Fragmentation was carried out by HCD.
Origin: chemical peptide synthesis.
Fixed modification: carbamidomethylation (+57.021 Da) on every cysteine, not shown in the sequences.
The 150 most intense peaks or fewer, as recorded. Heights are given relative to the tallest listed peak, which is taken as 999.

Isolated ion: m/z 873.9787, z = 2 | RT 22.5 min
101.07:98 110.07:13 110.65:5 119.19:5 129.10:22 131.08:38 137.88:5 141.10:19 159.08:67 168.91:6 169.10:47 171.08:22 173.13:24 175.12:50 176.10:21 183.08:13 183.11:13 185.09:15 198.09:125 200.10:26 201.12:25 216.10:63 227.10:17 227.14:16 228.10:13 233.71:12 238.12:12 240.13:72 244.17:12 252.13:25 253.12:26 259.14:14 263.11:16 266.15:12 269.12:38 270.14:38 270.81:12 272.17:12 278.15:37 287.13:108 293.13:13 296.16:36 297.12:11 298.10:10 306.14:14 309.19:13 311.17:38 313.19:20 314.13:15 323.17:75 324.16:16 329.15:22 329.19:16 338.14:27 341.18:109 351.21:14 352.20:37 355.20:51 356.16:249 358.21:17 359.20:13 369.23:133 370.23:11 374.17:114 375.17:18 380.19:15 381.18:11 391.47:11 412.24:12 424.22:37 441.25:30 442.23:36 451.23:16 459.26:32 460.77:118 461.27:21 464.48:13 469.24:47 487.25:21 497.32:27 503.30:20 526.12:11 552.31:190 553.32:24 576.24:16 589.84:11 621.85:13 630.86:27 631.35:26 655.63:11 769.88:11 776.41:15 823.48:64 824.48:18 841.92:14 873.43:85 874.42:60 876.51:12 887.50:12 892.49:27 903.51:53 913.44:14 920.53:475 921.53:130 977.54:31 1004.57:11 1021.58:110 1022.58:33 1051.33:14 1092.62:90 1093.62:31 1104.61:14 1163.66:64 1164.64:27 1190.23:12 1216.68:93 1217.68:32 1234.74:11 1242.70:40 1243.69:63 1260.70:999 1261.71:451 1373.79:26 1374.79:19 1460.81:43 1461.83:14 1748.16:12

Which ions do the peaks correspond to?
101.07 [immonium Q], 131.08 [a2], 141.10 [int. PA-CO], 159.08 [b2], 169.10 [int. PA], 173.13 [int. SL-CO], 175.12 [y1], 183.11 [int. SL-H2O], 198.09 [int. QS-H2O], 200.10 [int. AQ], 201.12 [int. SL], 216.10 [int. QS], 240.13 [int. PAA], 252.13 [int. ATP-H2O], 259.14 [a3], 269.12 [b3-H2O], 270.14 [int. ATP], 272.17 [y2], 278.15 [int. TPP-H2O], 287.13 [b3], 296.16 [int. TPP], 311.17 [int. QSL-H2O], 329.19 [int. QSL], 341.18 [int. PAAT], 352.20 [y3-NH3], 356.16 [b4-H2O], 358.21 [int. TQK], 369.23 [y3], 370.23 [y3 iso1], 374.17 [b4], 375.17 [b4 iso1], 424.22 [int. PPTQ], 459.26 [a5], 460.77 [y8^2], 461.27 [y8^2 iso1], 469.24 [b5-H2O], 487.25 [b5], 497.32 [y4], 552.31 [int. PPTQK], 553.32 [int. PPTQK iso1], 621.85 [y12-H2O^2], 630.86 [y12^2], 631.35 [y12^2 iso1], 823.48 [y7], 824.48 [y7 iso1], 903.51 [y8-NH3], 920.53 [y8], 921.53 [y8 iso1], 1021.58 [y9], 1022.58 [y9 iso1], 1092.62 [y10], 1093.62 [y10 iso1], 1163.66 [y11], 1242.70 [y12-H2O], 1243.69 [y12-NH3], 1260.70 [y12], 1261.71 [y12 iso1], 1373.79 [y13], 1374.79 [y13 iso1], 1460.81 [y14]

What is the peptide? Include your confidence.
SAQSLPAATPPTQKPPR (prob. 0.99)

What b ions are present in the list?
b2, b3, b4 and b5.